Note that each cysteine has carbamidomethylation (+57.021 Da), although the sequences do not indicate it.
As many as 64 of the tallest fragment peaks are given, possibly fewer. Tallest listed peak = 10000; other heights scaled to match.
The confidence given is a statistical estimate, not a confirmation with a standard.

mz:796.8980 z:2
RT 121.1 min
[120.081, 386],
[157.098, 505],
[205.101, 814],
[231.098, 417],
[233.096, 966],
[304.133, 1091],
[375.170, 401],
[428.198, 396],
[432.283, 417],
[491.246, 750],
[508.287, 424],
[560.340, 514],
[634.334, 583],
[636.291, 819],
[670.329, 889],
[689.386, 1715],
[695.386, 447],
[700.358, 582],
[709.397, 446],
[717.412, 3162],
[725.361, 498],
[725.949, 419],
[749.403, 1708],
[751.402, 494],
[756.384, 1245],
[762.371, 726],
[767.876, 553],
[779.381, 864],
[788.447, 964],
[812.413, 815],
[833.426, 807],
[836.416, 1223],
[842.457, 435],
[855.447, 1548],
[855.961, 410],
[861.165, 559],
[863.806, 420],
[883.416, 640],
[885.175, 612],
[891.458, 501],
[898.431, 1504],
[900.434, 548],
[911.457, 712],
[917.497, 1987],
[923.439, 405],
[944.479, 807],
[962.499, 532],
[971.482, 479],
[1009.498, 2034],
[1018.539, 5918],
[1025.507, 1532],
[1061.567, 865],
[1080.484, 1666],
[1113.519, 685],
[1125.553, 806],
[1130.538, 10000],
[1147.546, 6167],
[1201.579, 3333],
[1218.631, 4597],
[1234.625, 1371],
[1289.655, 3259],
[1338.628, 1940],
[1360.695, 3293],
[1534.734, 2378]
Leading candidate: TMAAAETEVEQLATK 0.99
PTMs: none | Calculated mass: 1591.7763 Da | Mass error: +3.2 ppm | Explained intensity: 34% | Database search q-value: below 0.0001 | Source protein: Myosin heavy chain, putative (BN1205_040020, B9QL03) | Organism: Toxoplasma gondii | Precursor neutral mass: 1591.781 Da | Order not shown by the fragments: T1-M2, A5-E6, L12-K15
Interpreted peaks: {"y4": 432.283, "y5": 560.340, "y6": 689.386, "y7": 788.447, "y8": 917.497, "y9": 1018.539, "y11": 1218.631, "y12": 1289.655, "y13": 1360.695, "b2": 233.096, "b3": 304.133, "b4": 375.170, "y11-NH3": 1201.579, "b5-H2O": 428.198, "a2": 205.101, "internal ET": 231.098}

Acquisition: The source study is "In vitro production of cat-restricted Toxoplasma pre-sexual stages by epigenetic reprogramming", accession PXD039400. Species listed for the study: Homo sapiens and Toxoplasma gondii RH. Infected human fibroblasts were lysed in cell lysis buffer. Proteins were stacked on a NuPAGE gel and digested in-gel with trypsin. NanoLC-MS/MS used a 200 cm µPAC column, a 360-min gradient and a Q Exactive HF. Recorded for this sample: strain: RH AP2XII-1 mAID / AP2XI-2 mAID; material: infected human foreskin fibroblast cells; genotype: AP2XII-1 and AP2XI-2 conditional double knockdown (auxin-inducible degron); treatment: indole-3-acetic acid (AP2 depletion); time: 48 h; medium: DMEM with 10% fetal bovine serum. Proteins were cut into peptides with trypsin. Analysis was carried out on Q Exactive HF.